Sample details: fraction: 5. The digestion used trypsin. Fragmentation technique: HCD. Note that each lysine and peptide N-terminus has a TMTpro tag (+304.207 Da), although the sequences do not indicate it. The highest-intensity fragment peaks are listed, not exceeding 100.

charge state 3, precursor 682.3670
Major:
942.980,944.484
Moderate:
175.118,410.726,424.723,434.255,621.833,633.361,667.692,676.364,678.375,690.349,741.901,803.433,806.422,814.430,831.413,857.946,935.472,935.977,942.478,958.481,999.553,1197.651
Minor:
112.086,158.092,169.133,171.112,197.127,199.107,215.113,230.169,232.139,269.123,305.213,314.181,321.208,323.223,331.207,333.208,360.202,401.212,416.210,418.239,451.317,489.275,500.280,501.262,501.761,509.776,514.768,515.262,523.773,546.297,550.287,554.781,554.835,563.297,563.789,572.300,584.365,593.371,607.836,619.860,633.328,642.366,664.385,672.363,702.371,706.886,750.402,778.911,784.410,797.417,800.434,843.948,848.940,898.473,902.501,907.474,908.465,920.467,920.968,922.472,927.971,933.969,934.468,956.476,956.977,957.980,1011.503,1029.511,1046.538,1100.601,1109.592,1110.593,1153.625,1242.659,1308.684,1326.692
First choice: EEREPTPVLGSGASVGR
Estimated probability: 99%
Other possibilities: n/a
Precursor error: -4.0 ppm; Explained intensity: 52%; Backbone bonds with an ion: 16 of 16; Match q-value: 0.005; Peptide ends: one end was not made by the enzyme
Fragment assignments: 175.118 is y1, 232.139 is y2, 331.207 is y3, 418.239 is y4, 489.275 is y5, 546.297 is y6, 633.328 is y7, 690.349 is y8, 803.433 is y9, 902.501 is y10, 999.553 is y11, 500.280 is y11²⁺, 1100.601 is y12, 1197.651 is y13, 1326.692 is y14, 741.901 is y15²⁺, 806.422 is y16²⁺, 434.255 is b1, 563.297 is b2, 360.202 is b3²⁺, 424.723 is b4²⁺, 1046.538 is b6, 523.773 is b6²⁺, 572.300 is b7²⁺, 1242.659 is b8, 621.833 is b8²⁺, 678.375 is b9²⁺, 706.886 is b10²⁺, 750.402 is b11²⁺, 778.911 is b12²⁺, 814.430 is b13²⁺, 857.946 is b14²⁺, 907.474 is b15²⁺, 158.092 is y1-NH3, 215.113 is y2-NH3, 314.181 is y3-NH3, 401.212 is y4-NH3, 1308.684 is y14-H2O, 797.417 is y16-H2O²⁺, 702.371 is b3-NH3, 831.413 is b4-NH3, 416.210 is b4-NH3²⁺, 1029.511 is b6-NH3, 514.768 is b6-H2O²⁺, 515.262 is b6-NH3²⁺, 563.789 is b7-NH3²⁺, 848.940 is b14-H2O²⁺, 898.473 is b15-H2O²⁺, 676.364 is prec-H2O³⁺, 169.133 is int. PV-CO, 171.112 is int. LG, 197.127 is int. PV, 199.107 is int. PT, 112.086 is imm(R-NH3), 305.213 is cleaved tag